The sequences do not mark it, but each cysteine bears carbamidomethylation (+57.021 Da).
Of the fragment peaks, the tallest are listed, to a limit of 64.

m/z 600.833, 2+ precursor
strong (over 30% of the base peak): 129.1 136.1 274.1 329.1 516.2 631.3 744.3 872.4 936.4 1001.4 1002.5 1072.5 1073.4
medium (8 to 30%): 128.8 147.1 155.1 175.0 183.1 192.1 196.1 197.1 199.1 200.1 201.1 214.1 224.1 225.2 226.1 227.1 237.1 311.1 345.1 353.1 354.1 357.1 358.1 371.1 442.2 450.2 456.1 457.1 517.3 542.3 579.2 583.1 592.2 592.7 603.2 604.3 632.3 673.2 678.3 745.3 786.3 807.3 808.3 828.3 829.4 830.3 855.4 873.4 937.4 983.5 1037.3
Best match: KAEQIDLEVR
Confidence in the match: 0.99
Alternative assignments: none close
PTMs: none | Chemical formula: C51H89N15O18 | Calculated monoisotopic mass: 1199.6510 Da | Share of listed intensity explained: 51% | Protein: Small ribosomal subunit protein uS3 (rpsC, Q110B3) | Protein positions: 60-69 | Protein's organism: Trichodesmium erythraeum | Order not shown by the fragments: L7-E8
Fragment annotation: y1 at 175.0 | y2 at 274.1 | y4 at 516.2 | y5 at 631.3 | y6 at 744.3 | y7 at 872.4 | y8 at 1001.4 | y9 at 1072.5 | b2 at 200.1 | b3 at 329.1 | b4 at 457.1 | y8-18 at 983.5 | b2-17 at 183.1 | b3-18 at 311.1 | a5 at 542.3 | y4 13C at 517.3 | y5 13C at 632.3 | y6 13C at 745.3 | y7 13C at 873.4 | y8 13C at 1002.5 | y9 13C at 1073.4

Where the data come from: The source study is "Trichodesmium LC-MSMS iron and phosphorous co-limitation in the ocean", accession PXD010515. This one is from Trichodesmium erythraeum IMS101. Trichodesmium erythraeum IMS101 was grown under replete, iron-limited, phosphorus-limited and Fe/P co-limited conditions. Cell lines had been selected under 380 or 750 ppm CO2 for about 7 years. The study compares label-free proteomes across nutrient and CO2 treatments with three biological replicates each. Experimental condition: strain: IMS101. Peptides were produced with trypsin as the protease. The spectra were recorded on Orbitrap Fusion. Fragment tolerance: 0.5 m/z.